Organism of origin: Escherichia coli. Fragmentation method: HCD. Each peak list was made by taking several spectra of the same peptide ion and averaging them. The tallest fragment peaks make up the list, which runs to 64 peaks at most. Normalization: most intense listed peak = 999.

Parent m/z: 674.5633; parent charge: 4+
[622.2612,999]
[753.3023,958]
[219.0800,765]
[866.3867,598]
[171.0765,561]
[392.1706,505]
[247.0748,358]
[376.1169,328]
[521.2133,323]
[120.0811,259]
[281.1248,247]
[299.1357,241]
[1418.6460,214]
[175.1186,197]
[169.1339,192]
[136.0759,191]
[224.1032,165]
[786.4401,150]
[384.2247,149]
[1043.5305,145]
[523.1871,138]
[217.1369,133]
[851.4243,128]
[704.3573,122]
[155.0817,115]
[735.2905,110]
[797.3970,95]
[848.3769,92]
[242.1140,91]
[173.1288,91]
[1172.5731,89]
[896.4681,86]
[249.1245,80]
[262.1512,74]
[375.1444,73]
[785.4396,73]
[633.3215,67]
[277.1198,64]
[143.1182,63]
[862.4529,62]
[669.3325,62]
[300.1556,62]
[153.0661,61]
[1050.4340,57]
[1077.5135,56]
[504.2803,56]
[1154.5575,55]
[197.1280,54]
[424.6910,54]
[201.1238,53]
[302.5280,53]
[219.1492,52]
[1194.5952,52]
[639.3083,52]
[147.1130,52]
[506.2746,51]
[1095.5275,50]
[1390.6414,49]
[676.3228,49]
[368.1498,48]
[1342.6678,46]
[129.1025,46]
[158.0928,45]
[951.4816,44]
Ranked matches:
- DMEFVQYHPTGLPGSGILMTEGC(cam)R, probability 0.99
Mods: carbamidomethylation on C23
Molecular formula: C116H179N31O37S3
Monoisotopic mass: 2694.2240 Da
Cleavages seen: 11 of 23
Protein's organism: Escherichia coli
Residues whose order the peaks leave open: D1-M2, Q6-H8, P9-L12, P13-I17, M19-T20, G22-C23
Fragment assignments: imm. F at 120.0811; imm. Y at 136.0759; PG internal at 155.0817; y1-NH3 at 158.0928; y1 at 175.1186; a2 at 219.0800; PGS-H2O internal at 224.1032; PGS internal at 242.1140; b2 at 247.0748; EF-CO internal at 249.1245; EF internal at 277.1198; PGSG internal at 299.1357; y6-H2O^2 at 368.1498; y3-NH3 at 375.1444; b3 at 376.1169; y3 at 392.1706; y7-H2O^2 at 424.6910; y4 at 521.2133; b4 at 523.1871; b5 at 622.2612; y12^2 at 639.3083; y6-H2O at 735.2905; y6 at 753.3023; y7-H2O at 848.3769; y7 at 866.3867; b8 at 1050.4340; a12 at 1390.6414; b12 at 1418.6460